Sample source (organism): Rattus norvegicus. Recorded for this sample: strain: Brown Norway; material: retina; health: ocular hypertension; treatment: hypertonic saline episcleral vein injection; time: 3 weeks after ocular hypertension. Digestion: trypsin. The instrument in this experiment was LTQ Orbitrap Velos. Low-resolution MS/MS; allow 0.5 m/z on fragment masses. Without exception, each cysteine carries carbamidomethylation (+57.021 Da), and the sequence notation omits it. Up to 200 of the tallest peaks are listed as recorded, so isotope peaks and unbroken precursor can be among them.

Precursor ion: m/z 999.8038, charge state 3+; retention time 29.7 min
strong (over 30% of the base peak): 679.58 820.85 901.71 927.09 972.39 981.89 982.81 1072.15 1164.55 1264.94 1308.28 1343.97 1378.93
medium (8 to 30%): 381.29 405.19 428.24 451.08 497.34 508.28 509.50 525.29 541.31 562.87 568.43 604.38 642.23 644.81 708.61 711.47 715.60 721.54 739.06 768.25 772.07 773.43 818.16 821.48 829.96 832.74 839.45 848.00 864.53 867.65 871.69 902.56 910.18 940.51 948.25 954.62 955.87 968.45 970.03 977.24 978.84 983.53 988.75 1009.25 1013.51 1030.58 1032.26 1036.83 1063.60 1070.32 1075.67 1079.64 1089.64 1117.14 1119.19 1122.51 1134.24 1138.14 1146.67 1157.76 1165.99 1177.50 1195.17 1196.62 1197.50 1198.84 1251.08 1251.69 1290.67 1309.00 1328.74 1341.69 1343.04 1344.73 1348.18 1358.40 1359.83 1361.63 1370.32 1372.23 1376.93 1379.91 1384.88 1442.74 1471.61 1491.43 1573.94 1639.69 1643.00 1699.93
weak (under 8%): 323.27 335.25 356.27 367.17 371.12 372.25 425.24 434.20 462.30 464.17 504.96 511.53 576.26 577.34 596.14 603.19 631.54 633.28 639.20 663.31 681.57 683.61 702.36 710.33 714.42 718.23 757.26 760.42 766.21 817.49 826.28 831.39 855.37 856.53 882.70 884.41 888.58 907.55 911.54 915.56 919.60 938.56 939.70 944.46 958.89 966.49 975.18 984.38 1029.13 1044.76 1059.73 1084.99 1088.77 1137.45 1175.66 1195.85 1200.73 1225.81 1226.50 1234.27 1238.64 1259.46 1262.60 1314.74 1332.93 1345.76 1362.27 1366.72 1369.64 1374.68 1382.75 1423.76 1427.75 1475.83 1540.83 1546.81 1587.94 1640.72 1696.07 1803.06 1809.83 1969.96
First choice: LQAALDNEAGGRPAM(ox)EPGN(deam)GSLDLGGDAAGR (0.25)
Observed mass: 2996.390 Da
Peak annotations: y7 = 603.19 | y9 = 831.39 | y10 = 944.46 | y15²⁺ = 679.58 | y17²⁺ = 817.49 | y19²⁺ = 901.71 | y22²⁺ = 1036.83 | y23²⁺ = 1072.15 | y26²⁺ = 1251.08 | y28²⁺ = 1343.04 | y29²⁺ = 1378.93 | y30²⁺ = 1442.74 | b5 = 497.34 | b8 = 855.37 | b10 = 983.53 | b12 = 1196.62 | b16²⁺ = 820.85 | b28²⁺ = 1348.18 | y11-H2O = 1013.51 | b4-NH3 = 367.17 | b10-NH3 = 966.49 | b10+i = 984.38